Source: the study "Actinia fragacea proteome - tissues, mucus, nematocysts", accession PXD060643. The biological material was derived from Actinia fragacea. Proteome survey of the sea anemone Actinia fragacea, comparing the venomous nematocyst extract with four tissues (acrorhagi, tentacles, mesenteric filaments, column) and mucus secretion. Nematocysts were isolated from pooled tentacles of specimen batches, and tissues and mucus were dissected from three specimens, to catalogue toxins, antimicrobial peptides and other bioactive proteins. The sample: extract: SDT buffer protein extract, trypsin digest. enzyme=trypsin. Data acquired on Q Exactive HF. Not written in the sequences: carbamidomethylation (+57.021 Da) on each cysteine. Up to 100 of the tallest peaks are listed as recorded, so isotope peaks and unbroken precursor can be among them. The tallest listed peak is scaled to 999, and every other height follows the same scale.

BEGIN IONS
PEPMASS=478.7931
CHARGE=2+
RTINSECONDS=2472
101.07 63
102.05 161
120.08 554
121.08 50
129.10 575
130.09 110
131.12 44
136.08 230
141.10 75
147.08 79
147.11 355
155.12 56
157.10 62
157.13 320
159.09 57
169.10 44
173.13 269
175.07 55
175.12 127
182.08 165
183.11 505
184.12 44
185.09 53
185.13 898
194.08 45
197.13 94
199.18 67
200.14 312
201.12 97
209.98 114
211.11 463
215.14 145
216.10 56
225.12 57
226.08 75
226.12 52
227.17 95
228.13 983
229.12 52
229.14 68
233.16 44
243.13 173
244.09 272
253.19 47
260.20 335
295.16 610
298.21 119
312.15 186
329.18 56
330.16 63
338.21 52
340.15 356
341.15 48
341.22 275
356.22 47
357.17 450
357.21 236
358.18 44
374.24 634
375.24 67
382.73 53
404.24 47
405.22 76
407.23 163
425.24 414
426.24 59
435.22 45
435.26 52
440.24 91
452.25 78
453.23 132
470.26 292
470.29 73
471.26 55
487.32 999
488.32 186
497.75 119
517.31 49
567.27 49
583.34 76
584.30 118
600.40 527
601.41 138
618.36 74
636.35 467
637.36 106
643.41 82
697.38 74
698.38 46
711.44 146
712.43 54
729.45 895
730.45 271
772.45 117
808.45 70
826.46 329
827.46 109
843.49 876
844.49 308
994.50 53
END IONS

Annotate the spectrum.
* 147.11 = y1 +K
* 260.20 = y2 +I
* 374.24 = y3 +N
* 487.32 = y4 +L
* 600.40 = y5 +L
* 729.45 = y6 +E
* 843.49 = y7 +N
* 228.13 = b2 +LN
* 357.17 = b3 +E
* 470.26 = b4 +L
* 583.34 = b5 +L
* 697.38 = b6 +N
* 129.10 = y1-H2O
* 130.09 = y1-NH3
* 357.21 = y3-NH3
* 470.29 = y4-NH3
* 711.44 = y6-H2O
* 826.46 = y7-NH3
* 211.11 = b2-NH3
* 340.15 = b3-NH3
* 452.25 = b4-H2O
* 453.23 = b4-NH3
* 200.14 = a2
* 329.18 = a3
* 199.18 = internal LL-CO
* 215.14 = internal EL-CO
* 216.10 = internal NE-CO
* 225.12 = internal EL-H2O
* 226.08 = internal NE-H2O
* 227.17 = internal LL
* 243.13 = internal EL
* 244.09 = internal NE
* 338.21 = internal ELL-H2O
* 341.22 = internal LLN
* 356.22 = internal ELL
* 102.05 = imm(E)
* 229.14 = b2 13C
* 341.15 = b3-NH3 13C
* 358.18 = b3 13C
* 375.24 = y3 13C
* 471.26 = b4 13C
* 488.32 = y4 13C
* 601.41 = y5 13C
* 698.38 = b6 13C
* 730.45 = y6 13C
* 827.46 = y7-NH3 13C
* 844.49 = y7 13C

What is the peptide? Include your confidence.
LNELLNIK, probability 99%

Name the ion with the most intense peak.
It is y4 at m/z 487.32: the last 4 residues (LNIK), charge 1+.